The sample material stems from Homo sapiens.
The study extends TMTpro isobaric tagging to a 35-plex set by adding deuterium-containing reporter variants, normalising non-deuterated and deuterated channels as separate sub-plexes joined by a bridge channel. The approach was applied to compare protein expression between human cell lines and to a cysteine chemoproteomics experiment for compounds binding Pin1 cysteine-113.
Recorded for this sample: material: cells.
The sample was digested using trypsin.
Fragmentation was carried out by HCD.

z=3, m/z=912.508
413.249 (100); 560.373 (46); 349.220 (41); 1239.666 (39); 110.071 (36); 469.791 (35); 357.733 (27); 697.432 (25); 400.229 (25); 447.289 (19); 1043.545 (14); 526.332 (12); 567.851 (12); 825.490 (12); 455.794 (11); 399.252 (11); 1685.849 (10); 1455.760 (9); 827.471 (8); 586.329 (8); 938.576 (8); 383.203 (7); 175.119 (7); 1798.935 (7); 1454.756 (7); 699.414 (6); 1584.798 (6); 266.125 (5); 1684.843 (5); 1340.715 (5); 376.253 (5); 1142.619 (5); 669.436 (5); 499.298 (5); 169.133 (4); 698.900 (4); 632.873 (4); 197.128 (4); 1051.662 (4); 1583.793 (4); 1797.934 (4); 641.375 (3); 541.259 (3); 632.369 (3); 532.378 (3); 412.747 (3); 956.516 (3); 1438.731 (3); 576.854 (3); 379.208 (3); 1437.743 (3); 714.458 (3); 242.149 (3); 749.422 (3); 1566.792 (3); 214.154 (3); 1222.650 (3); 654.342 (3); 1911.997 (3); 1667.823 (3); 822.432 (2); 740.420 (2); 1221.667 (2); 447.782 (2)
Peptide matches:
1. [TMTpro]-AAIHQILTENTPVSEQLSVPQR	0.99
Molecular formula: C113[13C]7H200N32[15N]2O38; Intensity explained: 89%; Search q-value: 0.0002; Source protein: Tudor and KH domain-containing protein (TDRKH, Q9Y2W6); Protein's organism: Homo sapiens; Neutral mass: 2734.502 Da
Assigned peaks: 110.071: imm. H, 169.133: internal PV-CO, 175.119: y1, 197.128: internal PV, 214.154: internal QI-CO, 242.149: internal QI, 266.125: internal HQ, 349.220: b4 2+, 376.253: b1, 379.208: internal IHQ, 383.203: y3-NH3, 400.229: y3, 413.249: b5 2+, 447.289: b2, 469.791: b6 2+, 499.298: y4, 526.332: b7 2+, 532.378: a3, 541.259: internal PVSEQ, 560.373: b3, 567.851: b8-H2O 2+, 576.854: b8 2+, 586.329: y5, 632.369: b9-H2O 2+, 632.873: b9-H2O 2+ 13C, 641.375: b9 2+, 654.342: internal PVSEQL, 669.436: a4, 697.432: b4, 699.414: y6, 825.490: b5, 827.471: y7, 938.576: b6, 956.516: y8, 1043.545: y9, 1051.662: b7, 1142.619: y10, 1221.667: y11-H2O, 1222.650: y11-NH3, 1239.666: y11, 1340.715: y12, 1437.743: y13-NH3, 1454.756: y13, 1455.760: y13 13C, 1583.793: y14, 1584.798: y14 13C, 1667.823: y15-NH3, 1684.843: y15, 1685.849: y15 13C, 1797.934: y16, 1798.935: y16 13C